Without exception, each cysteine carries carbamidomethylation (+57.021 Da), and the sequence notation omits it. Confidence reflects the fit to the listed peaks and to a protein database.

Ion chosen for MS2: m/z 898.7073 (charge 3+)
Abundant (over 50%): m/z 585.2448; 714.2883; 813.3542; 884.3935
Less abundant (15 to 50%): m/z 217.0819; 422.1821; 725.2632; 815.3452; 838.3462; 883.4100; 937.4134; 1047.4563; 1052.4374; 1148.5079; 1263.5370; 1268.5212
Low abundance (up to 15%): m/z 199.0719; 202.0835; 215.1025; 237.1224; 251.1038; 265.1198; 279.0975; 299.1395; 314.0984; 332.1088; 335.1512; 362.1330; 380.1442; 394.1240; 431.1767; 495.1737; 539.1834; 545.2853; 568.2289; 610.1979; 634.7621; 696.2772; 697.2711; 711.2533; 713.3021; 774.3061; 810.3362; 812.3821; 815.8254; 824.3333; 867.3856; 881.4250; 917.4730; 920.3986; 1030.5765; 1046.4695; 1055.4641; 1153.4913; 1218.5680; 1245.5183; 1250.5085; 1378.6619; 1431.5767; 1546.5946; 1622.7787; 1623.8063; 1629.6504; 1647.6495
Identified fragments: 335.1512 y(2) +CR, 422.1821 y(3) +S, 585.2448 y(4) +Y, 714.2883 y(5) +Q(+0.98), 813.3542 y(6) +V, 884.3935 y(7) +A, 1047.4563 y(8) +Y, 1148.5079 y(9) +T, 1263.5370 y(10) +D, 539.1834 b(5), 725.2632 b(6) +W, 838.3462 b(7) +I, 937.4134 b(8) +V, 1052.4374 b(9) +D, 1153.4913 b(10) +T, 1268.5212 b(11) +D, 634.7621 b(11)++, 1431.5767 b(12) +Y, 1546.5946 b(13) +D, 1647.6495 b(14) +T, 824.3333 b(14)++, 696.2772 y(5)-H2O, 1245.5183 y(10)-H2O, 920.3986 b(8)-NH3, 1250.5085 b(11)-H2O, 1629.6504 b(14)-H2O, 815.8254 b(14)-NH3++, 697.2711 a(6), 199.0719 internal DT-H2O, 215.1025 internal VD, 217.0819 internal DT, 237.1224 internal TY-CO, 251.1038 internal YS, 265.1198 internal TY, 279.0975 internal DY, 314.0984 internal DTD-H2O, 332.1088 internal DTD, 362.1330 internal TDY-H2O, 380.1442 internal TDY, 394.1240 internal DYD, 431.1767 internal VDTD, 495.1737 internal DTDY
Call: GNDDHWIVDTDYDTYAVQ(+0.98)YSCR
Match probability: 98%
PTMs: deamidation on Q18
Error: +0.9 ppm
Intensity explained: 82%
Bonds covered: 16 of 21
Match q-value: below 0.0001
Source protein: Retinol-binding protein 4 (RBP4, P02753)
Species: Homo sapiens

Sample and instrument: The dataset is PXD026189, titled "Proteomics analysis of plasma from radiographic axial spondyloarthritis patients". Taxon: Homo sapiens. The sample: material: depleted plasma; treatment: adalimumab; clinical group: axial spondyloarthritis, non-responder. The protein sample was treated with trypsin for digestion. The mass spectrometer was Q Exactive HF.